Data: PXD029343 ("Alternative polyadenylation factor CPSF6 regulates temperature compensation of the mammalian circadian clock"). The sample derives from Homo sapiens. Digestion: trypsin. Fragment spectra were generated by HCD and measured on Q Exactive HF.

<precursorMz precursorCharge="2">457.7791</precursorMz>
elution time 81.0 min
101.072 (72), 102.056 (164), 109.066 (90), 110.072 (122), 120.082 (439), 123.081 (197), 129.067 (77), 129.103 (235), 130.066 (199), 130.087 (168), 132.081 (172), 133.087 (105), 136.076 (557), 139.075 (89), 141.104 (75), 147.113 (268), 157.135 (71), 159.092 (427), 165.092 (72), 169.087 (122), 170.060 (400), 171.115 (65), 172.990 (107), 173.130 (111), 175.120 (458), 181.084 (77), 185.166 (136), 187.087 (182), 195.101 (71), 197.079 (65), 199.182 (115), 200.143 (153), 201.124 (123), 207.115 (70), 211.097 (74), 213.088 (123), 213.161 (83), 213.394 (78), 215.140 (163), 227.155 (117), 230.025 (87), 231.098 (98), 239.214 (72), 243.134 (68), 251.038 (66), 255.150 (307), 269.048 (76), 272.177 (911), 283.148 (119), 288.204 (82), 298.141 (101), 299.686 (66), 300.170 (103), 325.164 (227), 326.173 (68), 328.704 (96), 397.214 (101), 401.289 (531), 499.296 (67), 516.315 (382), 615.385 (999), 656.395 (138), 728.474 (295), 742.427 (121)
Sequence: WIVN[+0.9840]LIR
Conf.: 99%
Other candidates: none found
Molecular formula: C44H71N11O10; Precursor error: +5.6 ppm; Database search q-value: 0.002; Precursor neutral mass: 913.544 Da
Marked peaks: 159.092 [immonium W], 175.120 [y1], 272.177 [a2], 288.204 [y2], 299.686 [y5-17^2+], 300.170 [b2], 401.289 [y3], 516.315 [y4], 615.385 [y5], 728.474 [y6]